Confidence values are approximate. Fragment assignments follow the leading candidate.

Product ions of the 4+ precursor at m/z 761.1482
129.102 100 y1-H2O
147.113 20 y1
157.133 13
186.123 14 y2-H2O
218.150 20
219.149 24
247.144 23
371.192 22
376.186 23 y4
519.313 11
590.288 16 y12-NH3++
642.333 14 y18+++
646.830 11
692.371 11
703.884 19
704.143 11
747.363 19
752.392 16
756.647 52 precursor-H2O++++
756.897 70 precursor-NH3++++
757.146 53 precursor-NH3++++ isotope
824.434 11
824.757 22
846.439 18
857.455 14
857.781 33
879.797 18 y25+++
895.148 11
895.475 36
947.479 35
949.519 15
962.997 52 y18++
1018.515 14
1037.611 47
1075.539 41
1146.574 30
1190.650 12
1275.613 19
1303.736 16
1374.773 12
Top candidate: EFKVEADIGKPQIAYRETITAPAHGDGK
P(correct): 60%
Likely co-fragmented peptide: VFEAGATVDENTLR/2 at m/z 761.38, with b2 247.144; y6 747.363; y8 947.479; y9 1018.515; y10 1075.539; y11 1146.574; y12 1275.613

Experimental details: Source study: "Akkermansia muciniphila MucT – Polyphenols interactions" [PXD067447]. The sample was obtained from Akkermansia muciniphila ATCC BAA-835. Sample conditions: strain: MucT (ATCC BAA-835); material: cells; medium: basal medium; treatment: vehicle control; time: 21 h. Digestion: trypsin. Mass spectrometer: Orbitrap Exploris 480. Fragmentation method: HCD.